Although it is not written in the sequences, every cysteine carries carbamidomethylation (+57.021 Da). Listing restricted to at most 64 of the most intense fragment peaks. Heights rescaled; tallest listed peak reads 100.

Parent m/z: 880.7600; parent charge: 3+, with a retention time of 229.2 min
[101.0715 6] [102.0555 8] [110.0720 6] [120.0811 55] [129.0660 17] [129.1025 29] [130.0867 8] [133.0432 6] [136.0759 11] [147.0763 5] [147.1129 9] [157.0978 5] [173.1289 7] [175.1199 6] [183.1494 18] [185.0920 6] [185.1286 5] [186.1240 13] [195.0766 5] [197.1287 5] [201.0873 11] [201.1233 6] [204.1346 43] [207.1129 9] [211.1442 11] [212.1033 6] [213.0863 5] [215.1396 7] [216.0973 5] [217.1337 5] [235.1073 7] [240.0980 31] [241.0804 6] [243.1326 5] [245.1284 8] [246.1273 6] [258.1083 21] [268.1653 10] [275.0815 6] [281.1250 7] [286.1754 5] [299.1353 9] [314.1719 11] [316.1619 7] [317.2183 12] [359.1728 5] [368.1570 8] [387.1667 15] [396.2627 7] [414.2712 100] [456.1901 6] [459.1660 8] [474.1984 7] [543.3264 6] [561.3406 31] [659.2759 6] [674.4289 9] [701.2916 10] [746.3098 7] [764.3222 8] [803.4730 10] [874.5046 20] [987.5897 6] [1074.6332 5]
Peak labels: 101.0715 (immonium Q); 102.0555 (a1+); 120.0811 (immonium F); 129.1025 (y1-H2O+); 130.0867 (y1-NH3+); 133.0432 (immonium C(cam)); 147.1129 (y1+); 157.0978 (internal-SP-CO); 173.1289 (internal-SL-CO); 183.1494 (internal-PL-CO); 185.0920 (internal-SP); 185.1286 (internal-LA); 186.1240 (y2-H2O+); 201.0873 (internal-AE); 201.1233 (internal-SL); 204.1346 (y2+); 207.1129 (internal-FS-CO); 211.1442 (internal-PL); 215.1396 (internal-LE-CO); 216.0973 (internal-SQ); 217.1337 (internal-FP-CO); 235.1073 (internal-FS); 240.0980 (b2-H2O+); 241.0804 (b2-NH3+); 243.1326 (internal-LE); 245.1284 (internal-FP); 258.1083 (b2+); 268.1653 (internal-PLG); 275.0815 (internal-NC); 281.1250 (internal-PSN-H2O); 299.1353 (internal-PSN); 314.1719 (internal-LAE); 317.2183 (y3+); 387.1667 (b3-H2O+); 396.2627 (y4-H2O+); 414.2712 (y4+); 459.1660 (internal-PSNC); 474.1984 (b4-H2O+); 561.3406 (y5+); 659.2759 (b6-H2O+); 674.4289 (y6+); 701.2916 (internal-PSNCLE); 746.3098 (b7-H2O+); 764.3222 (b7+); 803.4730 (y7+); 874.5046 (y8+); 987.5897 (y9+)
Peptide call: EQFSQGSPSNCLETSLAEIFPLGK via the M+1 peak
Posterior probability: 85%
Could also be: another sequence or form - 15%
Mods: only the fixed ones; Matched intensity: 85%; Protein match: Fructose-2,6-bisphosphatase TIGAR (TIGAR, Q9NQ88); Taxon: Homo sapiens; Precursor neutral mass: 2639.258 Da (M+1 peak); Stretches of unproven order: E1-Q2, F3-S7, P8-S15

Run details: Sample species: Homo sapiens. Sample conditions: strain: HUVEC (primary human umbilical vein endothelial cells); material: endothelial cells; treatment: interleukin 1-beta; extract: cytoplasmic fraction; method: Q Exactive, data-dependent acquisition, label-free. Digested with trypsin. The technique used to fragment the peptides was HCD.